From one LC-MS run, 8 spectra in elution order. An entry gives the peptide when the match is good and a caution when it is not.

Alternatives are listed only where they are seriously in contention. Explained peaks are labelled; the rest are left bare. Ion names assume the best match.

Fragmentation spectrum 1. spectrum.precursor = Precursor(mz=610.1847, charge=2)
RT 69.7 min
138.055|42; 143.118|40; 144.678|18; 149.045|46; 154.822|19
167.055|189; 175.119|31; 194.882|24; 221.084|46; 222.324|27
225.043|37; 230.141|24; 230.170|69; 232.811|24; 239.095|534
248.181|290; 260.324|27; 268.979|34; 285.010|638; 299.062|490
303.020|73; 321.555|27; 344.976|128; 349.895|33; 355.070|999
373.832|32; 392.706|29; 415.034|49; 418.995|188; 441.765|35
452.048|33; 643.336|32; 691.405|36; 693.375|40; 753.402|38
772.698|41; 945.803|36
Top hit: unassigned

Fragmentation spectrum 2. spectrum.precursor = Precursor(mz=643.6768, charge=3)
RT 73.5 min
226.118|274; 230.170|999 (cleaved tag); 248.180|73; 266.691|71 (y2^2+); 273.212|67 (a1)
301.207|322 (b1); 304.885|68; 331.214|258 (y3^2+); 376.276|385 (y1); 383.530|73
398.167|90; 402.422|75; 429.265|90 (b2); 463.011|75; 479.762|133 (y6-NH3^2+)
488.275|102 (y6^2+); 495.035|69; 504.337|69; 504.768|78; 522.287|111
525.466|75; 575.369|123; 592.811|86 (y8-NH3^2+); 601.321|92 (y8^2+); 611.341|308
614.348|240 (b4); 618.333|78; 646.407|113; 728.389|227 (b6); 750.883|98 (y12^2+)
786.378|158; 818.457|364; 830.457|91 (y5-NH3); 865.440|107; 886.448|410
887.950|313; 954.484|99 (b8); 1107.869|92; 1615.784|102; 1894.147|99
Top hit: (tmt)-AQGQGGPEQGEERK(tmt)
Conf.: 98%
Precursor error: -1.6 ppm
Bond coverage: 8 of 13

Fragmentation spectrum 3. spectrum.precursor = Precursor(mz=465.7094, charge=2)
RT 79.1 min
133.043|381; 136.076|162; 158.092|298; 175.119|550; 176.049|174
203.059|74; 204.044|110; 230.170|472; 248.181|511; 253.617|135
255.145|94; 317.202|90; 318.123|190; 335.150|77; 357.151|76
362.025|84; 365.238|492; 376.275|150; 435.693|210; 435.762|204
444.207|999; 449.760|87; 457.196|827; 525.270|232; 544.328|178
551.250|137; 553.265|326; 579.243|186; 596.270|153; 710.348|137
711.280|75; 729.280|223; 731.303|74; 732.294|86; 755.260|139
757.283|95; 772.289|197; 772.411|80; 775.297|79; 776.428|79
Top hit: unassigned

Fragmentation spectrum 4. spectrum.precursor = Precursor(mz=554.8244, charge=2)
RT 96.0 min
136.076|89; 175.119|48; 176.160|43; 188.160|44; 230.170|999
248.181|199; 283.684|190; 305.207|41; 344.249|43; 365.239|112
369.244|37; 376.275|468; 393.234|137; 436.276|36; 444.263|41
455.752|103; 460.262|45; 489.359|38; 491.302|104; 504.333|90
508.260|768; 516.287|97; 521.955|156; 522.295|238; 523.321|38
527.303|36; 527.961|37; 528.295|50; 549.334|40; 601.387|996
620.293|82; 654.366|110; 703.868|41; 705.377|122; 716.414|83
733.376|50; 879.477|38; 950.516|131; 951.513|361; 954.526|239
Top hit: no confident match

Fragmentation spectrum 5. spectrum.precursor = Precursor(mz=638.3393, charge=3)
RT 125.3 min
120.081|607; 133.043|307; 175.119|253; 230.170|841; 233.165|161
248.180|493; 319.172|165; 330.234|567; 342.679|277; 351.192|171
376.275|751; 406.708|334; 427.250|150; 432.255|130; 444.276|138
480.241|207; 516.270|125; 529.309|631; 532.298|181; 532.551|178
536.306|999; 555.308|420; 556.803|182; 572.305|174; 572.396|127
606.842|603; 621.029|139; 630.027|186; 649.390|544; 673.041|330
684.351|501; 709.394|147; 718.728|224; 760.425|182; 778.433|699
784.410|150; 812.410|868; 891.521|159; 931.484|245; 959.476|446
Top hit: no reliable match

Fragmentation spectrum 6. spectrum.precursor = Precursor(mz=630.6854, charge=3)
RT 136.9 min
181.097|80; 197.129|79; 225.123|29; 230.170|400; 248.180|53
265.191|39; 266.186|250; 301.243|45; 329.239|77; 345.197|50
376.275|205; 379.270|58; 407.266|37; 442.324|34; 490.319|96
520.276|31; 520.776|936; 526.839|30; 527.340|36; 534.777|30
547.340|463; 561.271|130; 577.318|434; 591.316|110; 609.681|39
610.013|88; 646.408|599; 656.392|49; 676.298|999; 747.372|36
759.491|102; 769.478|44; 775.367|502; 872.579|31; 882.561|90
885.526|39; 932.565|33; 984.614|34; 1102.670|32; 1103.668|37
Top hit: no confident match

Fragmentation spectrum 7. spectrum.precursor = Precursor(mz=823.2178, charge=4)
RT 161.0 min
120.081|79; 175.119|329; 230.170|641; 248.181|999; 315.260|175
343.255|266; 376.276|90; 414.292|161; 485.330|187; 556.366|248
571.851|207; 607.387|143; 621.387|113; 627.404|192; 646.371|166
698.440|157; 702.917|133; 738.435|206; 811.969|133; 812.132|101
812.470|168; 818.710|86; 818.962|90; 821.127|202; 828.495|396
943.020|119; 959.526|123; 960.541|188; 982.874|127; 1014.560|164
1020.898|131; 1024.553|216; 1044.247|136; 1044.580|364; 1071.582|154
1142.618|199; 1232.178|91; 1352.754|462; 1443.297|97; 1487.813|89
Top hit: no confident match

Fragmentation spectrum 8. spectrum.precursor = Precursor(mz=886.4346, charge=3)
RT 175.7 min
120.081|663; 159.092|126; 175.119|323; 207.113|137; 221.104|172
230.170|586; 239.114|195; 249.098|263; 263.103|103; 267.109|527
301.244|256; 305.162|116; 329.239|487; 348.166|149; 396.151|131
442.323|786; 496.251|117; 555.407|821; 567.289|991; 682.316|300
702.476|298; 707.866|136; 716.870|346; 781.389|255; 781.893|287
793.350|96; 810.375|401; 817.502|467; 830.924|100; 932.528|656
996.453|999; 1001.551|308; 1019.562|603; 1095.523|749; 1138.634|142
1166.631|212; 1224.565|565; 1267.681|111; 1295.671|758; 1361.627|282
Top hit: no confident match

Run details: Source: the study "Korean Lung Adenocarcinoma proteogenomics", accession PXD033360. The sample was prepared from Homo sapiens. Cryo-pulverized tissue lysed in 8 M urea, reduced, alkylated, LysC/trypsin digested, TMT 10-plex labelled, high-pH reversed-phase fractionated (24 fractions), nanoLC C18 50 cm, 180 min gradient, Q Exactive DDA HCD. Sample details: material: lung tissue; clinical group: never-smoker lung adenocarcinoma without EGFR or ALK alteration; extract: tryptic peptides, high-pH reversed-phase fraction, global proteome; fraction: 16. The protease used was trypsin. Instrument and fragmentation method: Q Exactive, HCD.